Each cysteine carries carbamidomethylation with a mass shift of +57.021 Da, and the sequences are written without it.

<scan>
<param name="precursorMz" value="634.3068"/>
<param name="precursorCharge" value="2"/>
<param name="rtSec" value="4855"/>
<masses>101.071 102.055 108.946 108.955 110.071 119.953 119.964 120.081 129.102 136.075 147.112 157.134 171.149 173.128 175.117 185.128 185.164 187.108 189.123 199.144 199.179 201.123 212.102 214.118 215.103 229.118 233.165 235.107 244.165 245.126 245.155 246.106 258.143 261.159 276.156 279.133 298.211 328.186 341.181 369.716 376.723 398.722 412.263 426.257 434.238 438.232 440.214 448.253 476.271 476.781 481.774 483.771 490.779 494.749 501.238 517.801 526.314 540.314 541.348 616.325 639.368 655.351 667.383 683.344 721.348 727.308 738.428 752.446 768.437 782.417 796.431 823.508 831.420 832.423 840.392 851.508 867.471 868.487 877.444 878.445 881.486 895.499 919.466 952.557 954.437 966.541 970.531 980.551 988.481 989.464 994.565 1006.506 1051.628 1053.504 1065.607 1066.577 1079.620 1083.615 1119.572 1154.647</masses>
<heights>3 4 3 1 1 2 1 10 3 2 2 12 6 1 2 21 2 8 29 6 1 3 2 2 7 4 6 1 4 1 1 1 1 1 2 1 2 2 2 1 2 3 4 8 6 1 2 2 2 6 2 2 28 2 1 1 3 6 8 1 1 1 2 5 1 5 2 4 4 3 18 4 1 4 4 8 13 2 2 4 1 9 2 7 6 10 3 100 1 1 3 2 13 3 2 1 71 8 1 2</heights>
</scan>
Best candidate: DVVNICEGSFK (confidence 90%)
Modified residues: only the fixed ones
Calculated mass: 1266.5914 Da
Error: +6.0 ppm
Intensity explained: 9%
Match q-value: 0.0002
Measured neutral mass: 1266.599 Da
What each peak is:
m/z 147.11: y_1
m/z 438.23: y_4
m/z 727.31: y_6
m/z 840.39: y_7
m/z 954.44: y_8
m/z 1053.50: y_9
m/z 215.10: b_2
m/z 129.10: y_1-H2O
m/z 187.11: a_2
m/z 102.06: Imm-E
m/z 120.08: Imm-F

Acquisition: Enzymatic digestion was performed using trypsin. Fragmented by HCD.